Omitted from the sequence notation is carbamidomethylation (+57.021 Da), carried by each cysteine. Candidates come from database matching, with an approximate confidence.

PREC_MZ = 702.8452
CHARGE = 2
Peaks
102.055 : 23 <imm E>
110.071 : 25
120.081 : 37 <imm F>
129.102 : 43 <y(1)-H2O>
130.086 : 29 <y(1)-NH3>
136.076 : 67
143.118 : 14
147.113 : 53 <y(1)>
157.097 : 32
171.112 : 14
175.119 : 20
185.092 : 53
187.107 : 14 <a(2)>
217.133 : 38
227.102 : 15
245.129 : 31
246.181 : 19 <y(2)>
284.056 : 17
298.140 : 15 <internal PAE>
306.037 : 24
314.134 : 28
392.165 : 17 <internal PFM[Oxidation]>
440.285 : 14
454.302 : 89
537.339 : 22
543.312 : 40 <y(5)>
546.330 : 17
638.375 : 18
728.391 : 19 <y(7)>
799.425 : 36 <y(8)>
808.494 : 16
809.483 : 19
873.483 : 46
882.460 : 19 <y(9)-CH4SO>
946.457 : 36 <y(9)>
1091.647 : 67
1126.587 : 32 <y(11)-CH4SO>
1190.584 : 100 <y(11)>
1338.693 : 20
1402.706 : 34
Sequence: VDPFM[Oxidation]ANAPAEVK
Assignment confidence: secure
Mods: oxidation on M5
Formula: C62H97N15O20S
Precursor error: +0.2 ppm
Protein's organism: Danio rerio
Neutral mass: 1403.676 Da

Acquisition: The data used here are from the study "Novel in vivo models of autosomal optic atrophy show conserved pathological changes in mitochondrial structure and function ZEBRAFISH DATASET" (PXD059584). In terms of species, the sample is from Danio rerio. Proteins were cut into peptides with trypsin. MS used: Q Exactive. The software merged each recognised isotope cluster into one peak at charge 1.